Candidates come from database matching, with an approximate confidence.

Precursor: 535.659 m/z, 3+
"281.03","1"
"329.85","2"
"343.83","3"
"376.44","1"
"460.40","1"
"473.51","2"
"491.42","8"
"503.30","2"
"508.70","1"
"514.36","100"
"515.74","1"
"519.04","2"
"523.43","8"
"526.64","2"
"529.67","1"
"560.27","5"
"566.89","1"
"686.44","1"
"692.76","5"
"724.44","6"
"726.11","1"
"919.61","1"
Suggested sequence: (tmt)-K(tmt)VPM(ox)DSPK(tmt)
Estimated confidence: 0.95
PTMs: a TMT 6/10/11-plex tag on the N-terminus, a TMT 6/10/11-plex tag on K1, oxidation on M4 and a TMT 6/10/11-plex tag on K8; Formula: C63[13C]12H128N13[15N]3O19S; Theoretical neutral mass: 1603.9576 Da; Explained intensity: 75%; Cleavages seen: 2 of 7; Observed mass: 1603.955 Da
Labelled peaks: y(3) (560.27), y(6) (919.61), b(2)++ (343.83), b(5)++ (523.43), b(5)-H2O++ (514.36)

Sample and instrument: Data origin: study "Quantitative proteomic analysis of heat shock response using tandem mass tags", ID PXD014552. organism=Saccharomyces cerevisiae. Yeast proteome changes during the heat shock response were quantified with TMT 2-plex labelling to assess the precision of peptide-level quantitation using multinotch MS3. Each labelled mix combines two conditions, was fractionated by basic-pH reversed-phase chromatography, and was analysed as a series of fractions; three such experiments were run. Conditions of this sample: run type: fraction series; method: TMT 2-plex, multinotch SPS-MS3, Orbitrap Fusion; fraction: fraction 3. The fragment scans are low resolution (about ±0.5 m/z).